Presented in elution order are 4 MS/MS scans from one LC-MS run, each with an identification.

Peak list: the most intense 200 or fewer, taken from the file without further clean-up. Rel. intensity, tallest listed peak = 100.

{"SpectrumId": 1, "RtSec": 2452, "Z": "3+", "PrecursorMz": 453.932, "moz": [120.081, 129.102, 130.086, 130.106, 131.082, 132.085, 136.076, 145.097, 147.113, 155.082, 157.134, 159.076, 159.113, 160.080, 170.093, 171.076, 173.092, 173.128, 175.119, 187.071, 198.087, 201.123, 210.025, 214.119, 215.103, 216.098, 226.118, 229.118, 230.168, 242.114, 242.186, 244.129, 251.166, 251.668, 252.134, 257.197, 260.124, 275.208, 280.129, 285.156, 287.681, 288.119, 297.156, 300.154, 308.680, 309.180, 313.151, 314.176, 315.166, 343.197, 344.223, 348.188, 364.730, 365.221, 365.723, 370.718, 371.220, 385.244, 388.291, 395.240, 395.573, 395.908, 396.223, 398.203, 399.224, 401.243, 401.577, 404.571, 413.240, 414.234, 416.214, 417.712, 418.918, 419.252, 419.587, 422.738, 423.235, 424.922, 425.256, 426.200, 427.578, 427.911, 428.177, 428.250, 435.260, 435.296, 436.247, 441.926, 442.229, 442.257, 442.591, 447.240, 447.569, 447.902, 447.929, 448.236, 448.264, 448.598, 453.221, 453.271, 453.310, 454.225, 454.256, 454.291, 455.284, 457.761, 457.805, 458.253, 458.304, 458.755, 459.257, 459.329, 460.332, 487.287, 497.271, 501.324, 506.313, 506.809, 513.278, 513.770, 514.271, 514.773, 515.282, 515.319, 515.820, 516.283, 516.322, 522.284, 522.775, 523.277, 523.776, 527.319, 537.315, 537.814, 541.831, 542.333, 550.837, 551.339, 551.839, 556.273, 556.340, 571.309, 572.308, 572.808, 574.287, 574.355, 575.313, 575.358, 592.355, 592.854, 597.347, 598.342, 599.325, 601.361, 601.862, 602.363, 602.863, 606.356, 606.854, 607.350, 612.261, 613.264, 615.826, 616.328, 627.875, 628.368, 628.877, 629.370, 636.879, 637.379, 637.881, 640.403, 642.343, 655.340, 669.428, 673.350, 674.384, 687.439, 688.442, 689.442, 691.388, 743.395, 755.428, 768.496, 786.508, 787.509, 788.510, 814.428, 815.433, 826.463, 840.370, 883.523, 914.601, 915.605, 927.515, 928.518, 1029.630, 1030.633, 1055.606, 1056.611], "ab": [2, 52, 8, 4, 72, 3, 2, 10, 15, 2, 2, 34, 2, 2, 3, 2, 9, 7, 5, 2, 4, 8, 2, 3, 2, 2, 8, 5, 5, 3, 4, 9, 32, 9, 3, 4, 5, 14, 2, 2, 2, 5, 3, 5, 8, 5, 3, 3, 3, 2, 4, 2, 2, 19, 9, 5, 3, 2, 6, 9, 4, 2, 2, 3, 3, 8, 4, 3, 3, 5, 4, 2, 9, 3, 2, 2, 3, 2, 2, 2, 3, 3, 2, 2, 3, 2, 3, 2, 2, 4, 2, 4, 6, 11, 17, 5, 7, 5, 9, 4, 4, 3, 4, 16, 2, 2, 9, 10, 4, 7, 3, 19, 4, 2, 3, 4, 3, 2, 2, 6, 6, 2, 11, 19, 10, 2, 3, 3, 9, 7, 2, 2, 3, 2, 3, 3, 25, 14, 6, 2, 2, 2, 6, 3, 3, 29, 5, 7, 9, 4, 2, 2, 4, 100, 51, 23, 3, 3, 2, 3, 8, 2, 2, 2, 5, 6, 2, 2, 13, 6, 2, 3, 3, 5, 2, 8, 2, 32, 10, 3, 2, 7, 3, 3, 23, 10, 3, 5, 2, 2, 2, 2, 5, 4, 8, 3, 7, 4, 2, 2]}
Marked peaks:
y(1)+ +K: 147.113
y(2)+ +K: 275.208
y(3)+ +L: 388.291
y(4)+ +A: 459.329
y(4)++: 230.168
y(5)+ +D: 574.355
y(5)++: 287.681
y(6)+ +L: 687.439
y(6)++: 344.223
y(7)+ +V: 786.508
y(8)+ +K: 914.601
y(8)++: 457.805
y(9)+ +D: 1029.630
y(9)++: 515.319
y(10)++ +A: 550.837
y(11)++ +T: 601.361
y(11)+++: 401.243
y(12)++ +A: 636.879
y(12)+++: 424.922
b(2)+ +SA: 159.076
b(3)+ +T: 260.124
b(6)+ +ADK: 574.287
b(7)+ +V: 673.350
y(1)-H2O+: 129.102
y(1)-NH3+: 130.086
y(2)-H2O+: 257.197
y(5)-H2O+: 556.340
y(6)-H2O+: 669.428
y(7)-H2O+: 768.496
y(7)-NH3++: 385.244
y(9)-H2O++: 506.313
y(10)-H2O++: 541.831
y(11)-H2O++: 592.355
y(12)-H2O++: 627.875
y(12)-NH3++: 628.368
b(3)-H2O+: 242.114
b(4)-H2O+: 313.151
b(5)-H2O+: 428.177
b(6)-H2O+: 556.273
b(7)-H2O+: 655.340
b(9)-H2O++: 442.229
b(12)-H2O++: 598.342
a(2)+: 131.082
precursor-H2O+++: 447.929
int(AT-CO): 145.097
int(AT-H2O): 155.082
int(AT): 173.092
int(AD): 187.071
int(LD-CO): 201.123
int(LD): 229.118
int(LK): 242.186
int(DK): 244.129
int(TAD): 288.119
int(LDA): 300.154
int(ADK): 315.166
int(DKV): 343.197
int(VLDA): 399.224
int(LDAL): 413.240
int(ADKV): 414.234
int(TADK): 416.214
int(DALK): 428.250
y(1)-H2O+ M+1: 130.106
a(2)+ M+1: 132.085
b(2)+ M+1: 160.080
y(11)+++ M+1: 401.577
y(12)+++ M+1: 425.256
precursor-H2O+++ M+1: 448.264
precursor-H2O+++ M+2: 448.598
y(8)++ M+1: 458.304
y(4)+ M+1: 460.332
y(9)++ M+1: 515.820
y(9)++ M+2: 516.322
y(10)-H2O++ M+1: 542.333
y(10)++ M+1: 551.339
y(10)++ M+2: 551.839
y(5)+ M+1: 575.358
y(11)-H2O++ M+1: 592.854
y(11)++ M+1: 601.862
y(11)++ M+2: 602.363
y(11)++ M+3: 602.863
y(12)++ M+1: 637.379
y(12)++ M+2: 637.881
y(6)+ M+1: 688.442
y(6)+ M+2: 689.442
y(7)+ M+1: 787.509
y(7)+ M+2: 788.510
y(8)+ M+1: 915.605
y(9)+ M+1: 1030.633
Candidates:
1. SATADKVLDALKK (high)

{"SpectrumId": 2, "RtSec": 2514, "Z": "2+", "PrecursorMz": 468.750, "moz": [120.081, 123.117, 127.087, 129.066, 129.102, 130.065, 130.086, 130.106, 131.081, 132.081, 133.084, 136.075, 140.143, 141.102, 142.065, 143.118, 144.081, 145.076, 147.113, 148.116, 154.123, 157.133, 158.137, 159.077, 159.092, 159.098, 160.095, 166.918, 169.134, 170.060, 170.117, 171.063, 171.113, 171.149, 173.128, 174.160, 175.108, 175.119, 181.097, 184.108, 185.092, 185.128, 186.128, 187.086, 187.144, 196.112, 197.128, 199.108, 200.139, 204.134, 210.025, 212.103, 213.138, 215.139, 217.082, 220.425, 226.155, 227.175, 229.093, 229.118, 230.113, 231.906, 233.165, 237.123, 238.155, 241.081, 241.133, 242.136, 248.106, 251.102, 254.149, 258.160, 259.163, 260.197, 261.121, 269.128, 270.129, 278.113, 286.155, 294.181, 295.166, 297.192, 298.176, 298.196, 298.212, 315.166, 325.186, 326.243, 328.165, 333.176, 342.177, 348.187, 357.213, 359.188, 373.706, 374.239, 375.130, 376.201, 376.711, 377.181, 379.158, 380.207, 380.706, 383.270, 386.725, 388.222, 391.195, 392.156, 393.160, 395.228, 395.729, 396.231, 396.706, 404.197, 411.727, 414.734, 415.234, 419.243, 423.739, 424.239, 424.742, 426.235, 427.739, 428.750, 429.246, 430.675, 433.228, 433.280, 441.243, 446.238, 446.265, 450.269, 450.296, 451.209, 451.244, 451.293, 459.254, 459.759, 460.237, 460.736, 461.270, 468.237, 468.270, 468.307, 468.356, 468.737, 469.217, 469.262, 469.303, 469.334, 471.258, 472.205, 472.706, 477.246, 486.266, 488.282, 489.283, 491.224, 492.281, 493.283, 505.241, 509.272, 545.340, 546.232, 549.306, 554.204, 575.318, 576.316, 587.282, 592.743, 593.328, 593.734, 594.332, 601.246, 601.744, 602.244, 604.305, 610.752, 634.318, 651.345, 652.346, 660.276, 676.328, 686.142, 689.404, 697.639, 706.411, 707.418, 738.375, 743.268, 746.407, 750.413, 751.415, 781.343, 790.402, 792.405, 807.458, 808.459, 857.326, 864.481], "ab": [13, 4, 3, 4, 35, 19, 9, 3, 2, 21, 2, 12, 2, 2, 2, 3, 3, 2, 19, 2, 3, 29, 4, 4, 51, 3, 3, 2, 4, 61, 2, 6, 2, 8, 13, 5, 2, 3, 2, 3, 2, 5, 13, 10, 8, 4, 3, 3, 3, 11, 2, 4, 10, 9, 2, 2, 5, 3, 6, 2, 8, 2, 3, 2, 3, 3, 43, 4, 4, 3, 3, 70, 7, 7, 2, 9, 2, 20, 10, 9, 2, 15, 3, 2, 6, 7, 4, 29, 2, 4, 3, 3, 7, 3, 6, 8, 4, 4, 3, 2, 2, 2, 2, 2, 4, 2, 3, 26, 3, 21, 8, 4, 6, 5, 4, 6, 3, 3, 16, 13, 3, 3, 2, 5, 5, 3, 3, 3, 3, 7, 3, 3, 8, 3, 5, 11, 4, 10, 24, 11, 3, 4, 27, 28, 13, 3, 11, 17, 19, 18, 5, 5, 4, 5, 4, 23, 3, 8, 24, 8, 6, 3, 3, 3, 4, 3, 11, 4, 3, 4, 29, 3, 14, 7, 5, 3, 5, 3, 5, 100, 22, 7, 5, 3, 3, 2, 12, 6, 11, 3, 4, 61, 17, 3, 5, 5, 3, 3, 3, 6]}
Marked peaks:
y(1)+ +K: 147.113
y(2)+ +I: 260.197
y(3)+ +N: 374.239
y(4)+ +N: 488.282
y(5)+ +Y: 651.345
y(6)+ +V: 750.413
b(2)+ +WV: 286.155
y(1)-H2O+: 129.102
y(1)-NH3+: 130.086
y(3)-NH3+: 357.213
y(4)-NH3+: 471.258
y(5)-NH3+: 634.318
b(4)-NH3+: 546.232
b(5)-NH3+: 660.276
a(2)+: 258.160
precursor-NH3++: 460.237
int(NNI): 342.177
int(VYN): 377.181
int(YNN): 392.156
int(VYNN): 491.224
int(YNNI): 505.241
immonium Y: 136.075
immonium W: 159.092
y(1)-H2O+ M+1: 130.106
y(1)+ M+1: 148.116
immonium W M+1: 160.095
a(2)+ M+1: 259.163
int(YNN) M+1: 393.160
precursor-NH3++ M+1: 460.736
y(4)+ M+1: 489.283
y(5)+ M+1: 652.346
y(6)+ M+1: 751.415
Candidates:
1. WVYNNIK (high)
Another precursor seems to contribute: AGTLTPTFK [z=2] - b(2)+ 129.066, b(3)+ 230.113, y(2)+ 294.181, y(3)+ 395.228, y(4)+ 492.281, y(5)+ 593.328, y(6)+ 706.411, y(7)+ 807.458, y(8)+ 864.481

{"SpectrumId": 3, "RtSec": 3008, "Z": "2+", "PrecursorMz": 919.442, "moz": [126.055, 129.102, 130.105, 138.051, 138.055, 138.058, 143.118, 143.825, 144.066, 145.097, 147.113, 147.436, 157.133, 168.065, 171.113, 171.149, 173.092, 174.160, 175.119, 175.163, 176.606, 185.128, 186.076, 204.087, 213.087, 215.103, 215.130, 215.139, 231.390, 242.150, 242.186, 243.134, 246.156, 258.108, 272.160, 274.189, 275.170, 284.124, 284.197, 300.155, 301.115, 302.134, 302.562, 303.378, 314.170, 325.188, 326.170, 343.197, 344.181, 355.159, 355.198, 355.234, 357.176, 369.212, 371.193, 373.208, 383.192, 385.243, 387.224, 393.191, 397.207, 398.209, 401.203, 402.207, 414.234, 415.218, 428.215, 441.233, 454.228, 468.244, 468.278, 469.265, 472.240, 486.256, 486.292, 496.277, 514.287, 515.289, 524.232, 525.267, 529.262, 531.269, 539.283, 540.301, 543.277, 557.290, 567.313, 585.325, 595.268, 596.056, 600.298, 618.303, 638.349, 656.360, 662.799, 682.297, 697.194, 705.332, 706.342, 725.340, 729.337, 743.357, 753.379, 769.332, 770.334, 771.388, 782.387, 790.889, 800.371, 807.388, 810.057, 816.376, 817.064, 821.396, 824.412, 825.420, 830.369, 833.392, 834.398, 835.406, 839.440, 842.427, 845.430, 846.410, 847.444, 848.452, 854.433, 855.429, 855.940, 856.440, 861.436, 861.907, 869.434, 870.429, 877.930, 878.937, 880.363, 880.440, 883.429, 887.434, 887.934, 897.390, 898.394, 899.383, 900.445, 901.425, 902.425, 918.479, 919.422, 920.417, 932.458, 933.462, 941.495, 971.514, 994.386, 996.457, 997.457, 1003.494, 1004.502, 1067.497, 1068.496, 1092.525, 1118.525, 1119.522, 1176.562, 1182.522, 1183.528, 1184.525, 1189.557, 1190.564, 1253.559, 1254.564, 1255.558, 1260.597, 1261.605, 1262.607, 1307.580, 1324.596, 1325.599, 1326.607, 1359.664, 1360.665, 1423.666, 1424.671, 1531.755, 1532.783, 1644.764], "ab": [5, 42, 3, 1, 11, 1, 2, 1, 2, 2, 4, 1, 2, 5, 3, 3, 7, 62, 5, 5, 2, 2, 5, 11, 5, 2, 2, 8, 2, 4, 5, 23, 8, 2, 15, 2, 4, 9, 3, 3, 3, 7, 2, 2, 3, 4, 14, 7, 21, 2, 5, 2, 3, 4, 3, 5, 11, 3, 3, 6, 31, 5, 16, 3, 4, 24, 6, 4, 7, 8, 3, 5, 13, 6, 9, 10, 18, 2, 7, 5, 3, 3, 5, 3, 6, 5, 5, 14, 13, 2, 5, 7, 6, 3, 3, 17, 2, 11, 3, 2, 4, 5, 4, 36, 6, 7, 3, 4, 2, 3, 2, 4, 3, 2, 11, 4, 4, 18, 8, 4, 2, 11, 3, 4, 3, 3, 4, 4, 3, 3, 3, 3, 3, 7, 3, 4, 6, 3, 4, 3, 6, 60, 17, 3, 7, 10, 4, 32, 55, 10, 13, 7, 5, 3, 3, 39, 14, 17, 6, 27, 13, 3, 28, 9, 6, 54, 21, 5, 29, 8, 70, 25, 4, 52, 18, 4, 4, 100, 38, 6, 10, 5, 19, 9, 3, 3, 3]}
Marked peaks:
y(1)+ +R: 175.119
y(2)+ +A: 246.156
y(3)+ +M[+15.9949]: 393.191
y(4)+ +M: 524.232
y(5)+ +A: 595.268
y(6)+ +S: 682.297
y(7)+ +S: 769.332
y(8)+ +Q: 897.390
y(9)+ +V: 996.457
y(10)+ +A: 1067.497
y(11)+ +D: 1182.522
y(12)+ +A: 1253.559
y(13)+ +A: 1324.596
y(13)++: 662.799
y(14)+ +V: 1423.666
b(2)+ +IE: 243.134
b(3)+ +T: 344.181
b(4)+ +A: 415.218
b(5)+ +V: 514.287
b(6)+ +A: 585.325
b(7)+ +A: 656.360
b(8)+ +D: 771.388
b(9)+ +A: 842.427
b(10)+ +V: 941.495
y(5)-CH4SO+: 531.269
y(6)-CH4SO+: 618.303
y(7)-CH4SO+: 705.332
y(8)-CH4SO+: 833.392
y(8)-NH3+: 880.363
y(9)-CH4SO+: 932.458
y(10)-CH4SO+: 1003.494
y(11)-CH4SO+: 1118.525
y(12)-CH4SO+: 1189.557
y(13)-CH4SO+: 1260.597
y(13)-NH3+: 1307.580
y(14)-CH4SO+: 1359.664
y(16)-CH4SO+: 1531.755
b(3)-H2O+: 326.170
b(4)-H2O+: 397.207
b(5)-H2O+: 496.277
b(6)-H2O+: 567.313
b(7)-H2O+: 638.349
b(8)-H2O+: 753.379
b(9)-H2O+: 824.412
a(2)+: 215.139
a(4)+: 387.224
a(5)+: 486.292
int(AV-CO): 143.118
int(TA-CO): 145.097
int(AV): 171.113
int(TA): 173.092
int(AVA): 242.150
int(AAD): 258.108
int(TAV): 272.160
int(ETA-H2O): 284.124
int(ETA): 302.134
int(TAVA): 343.197
int(VAAD): 357.176
int(ETAV): 401.203
b(4)-H2O+ M+1: 398.209
int(ETAV) M+1: 402.207
b(5)+ M+1: 515.289
y(7)-CH4SO+ M+1: 706.342
y(7)+ M+1: 770.334
b(9)-H2O+ M+1: 825.420
y(8)-CH4SO+ M+1: 834.398
y(8)-CH4SO+ M+2: 835.406
y(8)+ M+1: 898.394
y(9)-CH4SO+ M+1: 933.462
y(9)+ M+1: 997.457
y(10)-CH4SO+ M+1: 1004.502
y(10)+ M+1: 1068.496
y(11)-CH4SO+ M+1: 1119.522
y(11)+ M+1: 1183.528
y(11)+ M+2: 1184.525
y(12)-CH4SO+ M+1: 1190.564
y(12)+ M+1: 1254.564
y(12)+ M+2: 1255.558
y(13)-CH4SO+ M+1: 1261.605
y(13)-CH4SO+ M+2: 1262.607
y(13)+ M+1: 1325.599
y(13)+ M+2: 1326.607
y(14)-CH4SO+ M+1: 1360.665
y(14)+ M+1: 1424.671
Candidates:
1. IETAVAADAVQSSAMM[+15.9949]AR (fairly high)

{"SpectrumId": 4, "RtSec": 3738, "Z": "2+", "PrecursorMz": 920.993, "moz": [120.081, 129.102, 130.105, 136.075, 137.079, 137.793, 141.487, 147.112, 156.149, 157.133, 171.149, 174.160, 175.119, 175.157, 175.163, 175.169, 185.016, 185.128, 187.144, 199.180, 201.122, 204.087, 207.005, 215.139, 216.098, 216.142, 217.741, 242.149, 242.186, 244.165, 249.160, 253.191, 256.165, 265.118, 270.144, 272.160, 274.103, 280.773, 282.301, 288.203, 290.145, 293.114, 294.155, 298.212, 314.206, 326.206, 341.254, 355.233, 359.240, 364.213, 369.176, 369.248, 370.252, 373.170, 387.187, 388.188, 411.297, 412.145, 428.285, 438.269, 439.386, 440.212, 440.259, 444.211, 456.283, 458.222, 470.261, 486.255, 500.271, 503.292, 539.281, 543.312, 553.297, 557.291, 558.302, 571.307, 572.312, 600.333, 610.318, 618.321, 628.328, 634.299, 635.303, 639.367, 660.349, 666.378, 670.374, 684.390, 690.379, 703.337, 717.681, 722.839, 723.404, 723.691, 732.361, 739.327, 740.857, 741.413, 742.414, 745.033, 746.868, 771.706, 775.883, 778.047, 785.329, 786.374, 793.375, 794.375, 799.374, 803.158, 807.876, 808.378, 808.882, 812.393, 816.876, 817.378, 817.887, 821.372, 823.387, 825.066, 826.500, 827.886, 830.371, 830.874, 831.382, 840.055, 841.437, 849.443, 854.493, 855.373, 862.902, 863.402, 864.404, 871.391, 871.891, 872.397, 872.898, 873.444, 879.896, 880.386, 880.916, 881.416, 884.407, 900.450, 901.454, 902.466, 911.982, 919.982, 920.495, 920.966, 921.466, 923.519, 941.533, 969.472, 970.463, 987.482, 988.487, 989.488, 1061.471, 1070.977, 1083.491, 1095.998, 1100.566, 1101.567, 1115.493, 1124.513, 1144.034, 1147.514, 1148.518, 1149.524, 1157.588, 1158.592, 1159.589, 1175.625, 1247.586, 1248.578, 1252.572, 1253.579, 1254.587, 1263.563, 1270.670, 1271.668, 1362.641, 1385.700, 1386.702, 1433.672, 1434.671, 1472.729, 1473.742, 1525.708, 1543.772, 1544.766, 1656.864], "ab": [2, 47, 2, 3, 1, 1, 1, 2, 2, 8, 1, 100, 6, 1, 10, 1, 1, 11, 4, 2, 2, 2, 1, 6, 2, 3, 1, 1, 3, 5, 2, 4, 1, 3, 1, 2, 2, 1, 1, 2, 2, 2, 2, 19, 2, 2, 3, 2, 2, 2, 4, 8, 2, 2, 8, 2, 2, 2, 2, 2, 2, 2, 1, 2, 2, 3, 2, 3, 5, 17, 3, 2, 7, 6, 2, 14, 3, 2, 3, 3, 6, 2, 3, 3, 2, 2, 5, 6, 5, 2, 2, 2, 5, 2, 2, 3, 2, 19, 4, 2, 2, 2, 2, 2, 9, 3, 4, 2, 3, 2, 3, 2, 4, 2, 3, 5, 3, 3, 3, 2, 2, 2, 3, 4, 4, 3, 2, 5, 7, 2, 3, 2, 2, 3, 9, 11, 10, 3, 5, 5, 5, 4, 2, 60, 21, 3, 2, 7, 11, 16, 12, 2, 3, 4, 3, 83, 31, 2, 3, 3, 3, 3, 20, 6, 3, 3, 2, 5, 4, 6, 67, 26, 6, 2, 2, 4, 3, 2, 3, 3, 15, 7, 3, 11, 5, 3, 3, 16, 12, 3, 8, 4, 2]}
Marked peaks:
y(1)+ +R: 175.119
y(2)+ +I: 288.203
y(3)+ +A: 359.240
y(5)+ +GS: 503.292
y(6)+ +D: 618.321
y(7)+ +N: 732.361
y(9)+ +PA: 900.450
y(10)+ +S: 987.482
y(11)+ +I: 1100.566
y(12)+ +G: 1157.588
y(13)+ +L: 1270.670
y(14)+ +D: 1385.700
y(15)+ +S: 1472.729
y(16)+ +A: 1543.772
y(17)+ +L: 1656.864
b(2)+ +AI: 185.128
b(3)+ +L: 298.212
b(4)+ +A: 369.248
b(5)+ +S: 456.283
b(6)+ +D: 571.307
b(7)+ +L: 684.390
b(8)+ +G: 741.413
b(9)+ +I: 854.493
b(10)+ +S: 941.533
y(8)-NH3+: 786.374
y(10)-H2O+: 969.472
y(10)-NH3+: 970.463
b(5)-H2O+: 438.269
b(6)-H2O+: 553.297
b(7)-H2O+: 666.378
b(8)-H2O+: 723.404
b(10)-H2O+: 923.519
a(2)+: 157.133
a(4)+: 341.254
a(5)+: 428.285
a(6)+: 543.312
a(9)+: 826.500
precursor-H2O++: 911.982
int(IS): 201.122
int(GSA): 216.098
int(LAS): 272.160
int(ASD): 274.103
int(SDLG): 373.170
int(LASD): 387.187
b(4)+ M+1: 370.252
int(LASD) M+1: 388.188
b(6)+ M+1: 572.312
b(8)+ M+1: 742.414
y(9)+ M+1: 901.454
y(10)+ M+1: 988.487
y(10)+ M+2: 989.488
y(11)+ M+1: 1101.567
y(12)+ M+1: 1158.592
y(12)+ M+2: 1159.589
y(13)+ M+1: 1271.668
y(14)+ M+1: 1386.702
y(15)+ M+1: 1473.742
y(16)+ M+1: 1544.766
Candidates:
1. AILASDLGISPANDGSAIR (high)

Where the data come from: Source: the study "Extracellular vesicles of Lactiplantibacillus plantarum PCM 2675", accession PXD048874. Recorded for this sample: organism: Lactiplantibacillus plantarum; strain: PCM 2675; material: extracellular vesicles; medium: MRS agar. Protease used: trypsin. Acquisition was done on Q Exactive HF.